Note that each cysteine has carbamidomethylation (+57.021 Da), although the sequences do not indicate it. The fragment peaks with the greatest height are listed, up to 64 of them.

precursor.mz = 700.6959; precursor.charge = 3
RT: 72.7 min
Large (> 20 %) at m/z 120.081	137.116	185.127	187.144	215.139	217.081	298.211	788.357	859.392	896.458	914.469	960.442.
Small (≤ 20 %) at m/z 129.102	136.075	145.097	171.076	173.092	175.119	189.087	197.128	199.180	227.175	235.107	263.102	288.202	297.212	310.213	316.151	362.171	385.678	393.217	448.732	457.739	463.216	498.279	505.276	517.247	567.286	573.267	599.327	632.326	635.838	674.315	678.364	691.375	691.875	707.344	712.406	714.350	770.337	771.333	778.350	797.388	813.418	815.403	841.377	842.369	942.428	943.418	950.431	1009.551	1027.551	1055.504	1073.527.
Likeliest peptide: TDVK(+8)DFVTLLTANTCDIR(+10) [almost certain, 99%]
Theoretical neutral mass: 2099.0688 Da | Share of listed intensity explained: 78% | Backbone bonds with an ion: 14 of 17 | Organism: Homo sapiens | Observed mass: 2099.066 Da
Annotation: [(120.081, "imm. F"), (145.097, "TA-CO internal"), (173.092, "TA internal"), (185.127, "y1"), (187.144, "TL-CO internal"), (189.087, "a2"), (197.128, "TL-H2O internal"), (199.180, "LL-CO internal"), (215.139, "TL internal"), (217.081, "b2"), (227.175, "LL internal"), (235.107, "DF-CO internal"), (263.102, "DF internal"), (298.211, "y2"), (316.151, "b3"), (362.171, "DFV internal"), (385.678, "y6-H2O²⁺"), (448.732, "b8-H2O²⁺"), (457.739, "b8²⁺"), (463.216, "DFVT internal"), (498.279, "VK(+8)DF internal"), (505.276, "b9-H2O²⁺"), (567.286, "b5"), (573.267, "y4"), (674.315, "y5"), (714.350, "b6"), (771.333, "y6-NH3"), (788.357, "y6"), (813.418, "b7"), (841.377, "y7-H2O"), (842.369, "y7-NH3"), (859.392, "y7"), (896.458, "b8-H2O"), (914.469, "b8"), (942.428, "y8-H2O"), (943.418, "y8-NH3"), (960.442, "y8"), (1009.551, "b9-H2O"), (1027.551, "b9"), (1073.527, "y9")]

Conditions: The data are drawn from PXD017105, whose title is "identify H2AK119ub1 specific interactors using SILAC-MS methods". Source organism: Homo sapiens. Sample details: strain: HEK293T; material: nuclear extract pull-down; extract: mononucleosome pull-down, in-gel digest; bait: H2AK119ub1 mononucleosome and unmodified H2A mononucleosome mixed. enzyme=trypsin. Instrument and fragmentation method: Q Exactive, HCD.